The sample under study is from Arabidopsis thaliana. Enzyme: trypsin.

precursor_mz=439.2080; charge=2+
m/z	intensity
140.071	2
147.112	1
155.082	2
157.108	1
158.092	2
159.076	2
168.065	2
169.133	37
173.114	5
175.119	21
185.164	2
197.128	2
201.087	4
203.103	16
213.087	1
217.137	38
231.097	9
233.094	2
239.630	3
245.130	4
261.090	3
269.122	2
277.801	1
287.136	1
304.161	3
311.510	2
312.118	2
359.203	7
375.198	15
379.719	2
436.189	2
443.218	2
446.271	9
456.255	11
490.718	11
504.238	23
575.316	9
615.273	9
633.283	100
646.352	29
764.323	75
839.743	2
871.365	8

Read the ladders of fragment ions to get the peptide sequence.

Precursor at m/z 439.2080 and 2+, hence neutral mass 876.401 Da.

Starting from water plus a proton (19.018), the y series reads from the C-terminus:
y1 175.119: +156.101 = R
y2 304.161: +129.042 = E
y3 375.198: +71.037 = A
y4 504.238: +129.040 = E
y5 633.283: +129.045 = E
y6 764.323: +131.040 = M
Whole peptide (MH+) minus the last y ion: 113.09 = L/I

The matching sequence is IMEEAER, which has a calculated mass of 876.401 Da. The steps do not tell L from I, so the letters chosen there are not shown by the ladders.

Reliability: probable, 90%
Close rivals: LMEEAER, outside chance, 5%
Peak identities (best match): y1-H2O 157.108; y1-NH3 158.092; y1 175.119; internal EA 201.087; a2 217.137; internal ME-CO 233.094; b2 245.130; internal ME 261.090; y2-NH3 287.136; y2 304.161; y3 375.198; y4 504.238; y5-H2O 615.273; y5 633.283; y6 764.323